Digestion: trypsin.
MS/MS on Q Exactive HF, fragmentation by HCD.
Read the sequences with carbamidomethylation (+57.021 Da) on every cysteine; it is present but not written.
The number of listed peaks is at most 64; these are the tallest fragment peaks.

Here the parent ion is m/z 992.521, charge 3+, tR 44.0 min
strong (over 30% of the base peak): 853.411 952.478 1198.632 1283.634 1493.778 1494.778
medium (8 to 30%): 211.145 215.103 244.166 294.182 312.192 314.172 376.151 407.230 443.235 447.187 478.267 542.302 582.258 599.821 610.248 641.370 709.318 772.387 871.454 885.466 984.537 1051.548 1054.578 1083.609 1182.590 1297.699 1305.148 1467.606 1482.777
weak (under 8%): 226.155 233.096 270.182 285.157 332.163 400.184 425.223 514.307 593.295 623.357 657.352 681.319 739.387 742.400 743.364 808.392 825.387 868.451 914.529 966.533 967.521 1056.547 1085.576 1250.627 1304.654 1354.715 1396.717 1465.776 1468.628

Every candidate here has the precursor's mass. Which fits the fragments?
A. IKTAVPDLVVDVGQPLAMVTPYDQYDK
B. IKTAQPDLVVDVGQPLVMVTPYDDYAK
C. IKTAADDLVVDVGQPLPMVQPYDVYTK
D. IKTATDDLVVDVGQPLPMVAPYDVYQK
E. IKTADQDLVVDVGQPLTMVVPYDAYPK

E.

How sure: 0.99
Assignments: 211.145 (int(PL)); 215.103 (int(VD)); 226.155 (y2-H2O+); 233.096 (int(TM)); 244.166 (y2+); 285.157 (int(VGQ)); 294.182 (int(PLT-H2O)); 312.192 (int(PLT)); 314.172 (int(VVD)); 332.163 (int(TMV)); 376.151 (int(PYD)); 400.184 (int(DVGQ)); 407.230 (y3+); 443.235 (b8++); 447.187 (int(PYDA)); 478.267 (y4+); 542.302 (b10++); 593.295 (y5+); 599.821 (b11++); 610.248 (int(PYDAY)); 641.370 (int(PLTMVV)); 657.352 (b6+); 772.387 (b7+); 853.411 (y7+); 868.451 (b8-NH3+); 885.466 (b8+); 952.478 (y8+); 966.533 (b9-H2O+); 967.521 (b9-NH3+); 984.537 (b9+); 1051.548 (y9+); 1083.609 (b10+); 1182.590 (y10+); 1198.632 (b11+); 1283.634 (y11+); 1297.699 (b12+); 1354.715 (b13+); 1396.717 (y12+); 1482.777 (b14+); 1493.778 (y13+); 1494.778 (y13+ isotope)